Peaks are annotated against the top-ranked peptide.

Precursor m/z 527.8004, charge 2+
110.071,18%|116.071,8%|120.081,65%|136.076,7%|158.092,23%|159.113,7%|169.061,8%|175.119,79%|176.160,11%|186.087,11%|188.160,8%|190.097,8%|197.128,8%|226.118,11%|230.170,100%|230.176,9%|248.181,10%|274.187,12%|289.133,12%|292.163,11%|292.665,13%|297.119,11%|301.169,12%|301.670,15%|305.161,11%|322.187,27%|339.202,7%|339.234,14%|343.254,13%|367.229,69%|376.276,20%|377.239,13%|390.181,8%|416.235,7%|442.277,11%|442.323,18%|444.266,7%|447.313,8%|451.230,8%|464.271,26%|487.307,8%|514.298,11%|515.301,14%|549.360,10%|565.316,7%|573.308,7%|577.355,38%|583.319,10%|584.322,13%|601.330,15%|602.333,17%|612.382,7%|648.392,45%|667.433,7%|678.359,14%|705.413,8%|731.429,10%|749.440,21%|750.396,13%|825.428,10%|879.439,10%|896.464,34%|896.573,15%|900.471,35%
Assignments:
ion	m/z
F immonium	120.081
y1-NH3	158.092
y1	175.119
tag ion	230.170
y2-NH3	289.133
b1	377.239
y3-NH3	390.181
b2	464.271
a3	549.360
b3	577.355
b4	648.392
y6	678.359
b5-H2O	731.429
b5	749.440
Call: (+229.16)-FSLATMR (confidence 0.99)
Calculated mass: 1053.5844 Da; Mass error: +1.8 ppm; Measured neutral mass: 1053.586 Da; Order not fixed by the main ion series: none

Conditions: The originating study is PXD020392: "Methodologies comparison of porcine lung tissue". The material is from Sus scrofa domesticus. The study compares lung proteomes of control pigs and pigs that breathed hydrogen sulfide, using this as a test case for MS2, SPS-MS3 and real-time-search MS3 acquisition of TMT-labelled peptides. All conditions are pooled in one TMT 11-plex, so each run holds a mix of control and H2S samples and differs only in acquisition method. Sample details: material: lung tissue; tmt mix: control and hydrogen sulfide inhalation lung samples; fraction: fraction 4. Protein digestion was performed with trypsin. The measurements used Orbitrap Fusion Lumos as the mass spectrometer and HCD for fragmentation.